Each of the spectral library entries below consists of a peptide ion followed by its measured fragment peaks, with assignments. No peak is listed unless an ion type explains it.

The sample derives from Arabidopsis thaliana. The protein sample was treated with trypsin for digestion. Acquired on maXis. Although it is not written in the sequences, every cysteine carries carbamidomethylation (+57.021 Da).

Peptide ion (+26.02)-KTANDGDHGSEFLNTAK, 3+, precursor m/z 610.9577
> Mz 424.680 Int 22 b8-NH3++
> Mz 433.190 Int 50 b8++
> Mz 433.238 Int 34 y4
> Mz 539.244 Int 26 b5-NH3
> Mz 546.325 Int 28 y5
> Mz 556.270 Int 47 b5
> Mz 561.227 Int 42 b11-NH3++
> Mz 613.288 Int 24 b6
> Mz 634.761 Int 33 b12-NH3++
> Mz 638.299 Int 22 y12++
> Mz 643.274 Int 76 b12++
> Mz 690.804 Int 40 b13-H2O++
> Mz 693.390 Int 30 y6
> Mz 699.817 Int 41 b13++
> Mz 711.291 Int 46 b7-NH3
> Mz 728.318 Int 69 b7
> Mz 779.350 Int 21 y15-H2O++
> Mz 822.438 Int 27 y7
> Mz 829.872 Int 34 y16-H2O++
> Mz 838.877 Int 100 y16++
> Mz 966.490 Int 85 y9
Certainty: highly likely, 90%

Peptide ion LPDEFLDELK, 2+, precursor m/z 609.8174
> Mz 504.267 Int 35 y4
> Mz 617.348 Int 26 y5
> Mz 764.415 Int 56 y6
> Mz 893.458 Int 41 y7
> Mz 1008.488 Int 100 y8
> Mz 1105.536 Int 26 y9
Certainty: almost certain, 99%